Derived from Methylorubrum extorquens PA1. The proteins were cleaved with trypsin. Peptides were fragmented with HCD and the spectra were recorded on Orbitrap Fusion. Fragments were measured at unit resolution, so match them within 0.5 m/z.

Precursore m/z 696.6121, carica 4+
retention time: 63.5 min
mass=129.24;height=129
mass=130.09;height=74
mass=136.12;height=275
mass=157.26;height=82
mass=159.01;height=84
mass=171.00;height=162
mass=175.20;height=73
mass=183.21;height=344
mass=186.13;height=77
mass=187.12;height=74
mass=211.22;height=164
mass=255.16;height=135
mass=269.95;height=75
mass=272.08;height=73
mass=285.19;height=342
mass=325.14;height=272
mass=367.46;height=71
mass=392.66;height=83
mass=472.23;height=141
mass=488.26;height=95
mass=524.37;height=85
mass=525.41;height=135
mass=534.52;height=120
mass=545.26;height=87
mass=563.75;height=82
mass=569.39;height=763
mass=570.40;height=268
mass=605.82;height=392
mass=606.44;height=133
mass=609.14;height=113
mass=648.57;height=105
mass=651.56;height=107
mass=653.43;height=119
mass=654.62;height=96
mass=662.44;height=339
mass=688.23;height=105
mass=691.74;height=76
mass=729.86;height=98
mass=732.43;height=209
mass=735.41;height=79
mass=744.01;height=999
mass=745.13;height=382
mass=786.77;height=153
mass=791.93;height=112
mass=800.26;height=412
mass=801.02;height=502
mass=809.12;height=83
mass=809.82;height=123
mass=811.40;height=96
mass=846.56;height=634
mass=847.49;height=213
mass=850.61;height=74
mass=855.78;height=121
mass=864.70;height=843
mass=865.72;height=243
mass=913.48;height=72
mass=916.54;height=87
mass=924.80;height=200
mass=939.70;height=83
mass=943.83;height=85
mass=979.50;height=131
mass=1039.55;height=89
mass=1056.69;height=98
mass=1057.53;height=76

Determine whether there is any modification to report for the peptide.
No, there is none to report.

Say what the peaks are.
ion	m/z
y1 +R	175.20
y2 +P	272.08
y4 +TV	472.23
y5 +P	569.39
y5++	285.19
y6 +Y	732.43
y7 +N	846.56
y9 +PI	1056.69
b11++	605.82
b12++ +I	662.44
b13++ +Y	744.01
b14++ +I	800.26
b15++ +Q	864.70
y2-NH3	255.16
y9-NH3	1039.55
b12-H2O++	653.43
imm Y	136.12
y5 isotope	570.40
y7 isotope	847.49
y9 isotope	1057.53

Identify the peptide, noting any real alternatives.
1. AAADHLLEHHDIYIQPINYPTVPR | 0.99